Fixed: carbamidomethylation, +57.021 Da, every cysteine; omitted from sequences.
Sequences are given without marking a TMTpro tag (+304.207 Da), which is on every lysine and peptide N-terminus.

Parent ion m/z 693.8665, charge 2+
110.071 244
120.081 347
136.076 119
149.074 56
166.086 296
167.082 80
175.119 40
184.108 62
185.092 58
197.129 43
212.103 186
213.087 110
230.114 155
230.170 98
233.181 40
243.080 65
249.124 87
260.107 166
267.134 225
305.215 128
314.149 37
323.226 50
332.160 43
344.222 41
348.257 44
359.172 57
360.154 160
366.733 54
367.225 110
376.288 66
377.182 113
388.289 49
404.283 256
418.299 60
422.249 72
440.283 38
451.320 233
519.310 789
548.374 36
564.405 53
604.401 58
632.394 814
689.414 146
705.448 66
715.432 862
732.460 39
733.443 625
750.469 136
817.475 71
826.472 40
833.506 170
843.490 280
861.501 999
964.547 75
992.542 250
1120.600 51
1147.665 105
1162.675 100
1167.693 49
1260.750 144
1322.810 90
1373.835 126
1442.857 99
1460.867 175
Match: VDLTQMQTF, probability 99%
Formula: C55[13C]7H100N12[15N]2O19S | Intensity explained: 67% | Bond coverage: 8 of 8 | Protein: Synaptotagmin-7 (Syt7, Q62747) | Location: 245-253 | Species: Rattus norvegicus | Measured neutral mass: 1385.718 Da | Termini: one end was not made by the enzyme | Order taken from the database: none
Fragment annotation:
110.071 244 ?
120.081 347 imm(F)
136.076 119 ?
149.074 56 ?
166.086 296 y1
167.082 80 ?
175.119 40 ?
184.108 62 ?
185.092 58 ?
197.129 43 ?
212.103 186 internal TQ-H2O
213.087 110 ?
230.114 155 internal TQ
230.170 98 ?
233.181 40 ?
243.080 65 ?
249.124 87 y2-H2O
260.107 166 internal QM
267.134 225 y2
305.215 128 whole tag
314.149 37 ?
323.226 50 ?
332.160 43 ?
344.222 41 ?
348.257 44 ?
359.172 57 ?
360.154 160 ?
366.733 54 ?
367.225 110 ?
376.288 66 a1
377.182 113 y3-H2O
388.289 49 ?
404.283 256 b1
418.299 60 ?
422.249 72 ?
440.283 38 ?
451.320 233 ?
519.310 789 b2
548.374 36 ?
564.405 53 ?
604.401 58 a3
632.394 814 b3
689.414 146 ?
705.448 66 a4
715.432 862 b4-H2O
732.460 39 ?
733.443 625 b4
750.469 136 ?
817.475 71 ?
826.472 40 ?
833.506 170 a5
843.490 280 b5-H2O
861.501 999 b5
964.547 75 a6
992.542 250 b6
1120.600 51 b7
1147.665 105 ?
1162.675 100 ?
1167.693 49 ?
1260.750 144 ?
1322.810 90 ?
1373.835 126 ?
1442.857 99 ?
1460.867 175 ?

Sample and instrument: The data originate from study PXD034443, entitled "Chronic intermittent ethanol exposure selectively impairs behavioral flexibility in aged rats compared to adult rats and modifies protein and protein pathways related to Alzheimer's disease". Source organism: Rattus norvegicus. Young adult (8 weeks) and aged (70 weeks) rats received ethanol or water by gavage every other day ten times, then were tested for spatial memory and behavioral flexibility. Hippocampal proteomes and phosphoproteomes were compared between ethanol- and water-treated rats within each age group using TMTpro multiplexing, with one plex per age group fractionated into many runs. Recorded for this sample: material: hippocampus; time: young adult (8 weeks old at start); tmt mix: ethanol gavage and water gavage rats; fraction: 4. The protease used was trypsin. Mass spectrometer used: Q Exactive HF.